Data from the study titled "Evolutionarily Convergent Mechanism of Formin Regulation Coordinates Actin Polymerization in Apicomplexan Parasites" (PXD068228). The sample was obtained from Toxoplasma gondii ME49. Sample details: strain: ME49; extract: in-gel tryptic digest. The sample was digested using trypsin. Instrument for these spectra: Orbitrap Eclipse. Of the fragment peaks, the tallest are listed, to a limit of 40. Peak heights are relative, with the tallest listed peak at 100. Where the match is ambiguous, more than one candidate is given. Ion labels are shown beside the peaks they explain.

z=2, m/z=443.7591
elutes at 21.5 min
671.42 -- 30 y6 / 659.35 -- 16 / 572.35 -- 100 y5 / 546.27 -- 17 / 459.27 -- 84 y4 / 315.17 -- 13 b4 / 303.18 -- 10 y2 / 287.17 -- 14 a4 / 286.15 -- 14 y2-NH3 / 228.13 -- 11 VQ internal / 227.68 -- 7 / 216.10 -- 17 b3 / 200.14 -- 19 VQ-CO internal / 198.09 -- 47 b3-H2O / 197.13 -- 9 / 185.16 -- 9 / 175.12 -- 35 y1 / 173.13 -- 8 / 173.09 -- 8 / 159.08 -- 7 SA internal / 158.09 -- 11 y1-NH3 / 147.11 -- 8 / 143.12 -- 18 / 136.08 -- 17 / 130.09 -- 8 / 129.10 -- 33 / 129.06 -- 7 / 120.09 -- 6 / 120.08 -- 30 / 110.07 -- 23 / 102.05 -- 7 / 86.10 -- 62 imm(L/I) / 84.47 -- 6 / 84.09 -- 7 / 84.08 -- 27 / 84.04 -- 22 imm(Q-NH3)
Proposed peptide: GSAVLGVQR
Conf.: high
Formula: C37H67N13O12 | Precursor error: +0.5 ppm | Intensity explained: 65% | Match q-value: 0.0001 | Stretches of unproven order: G1-A3, G6-V7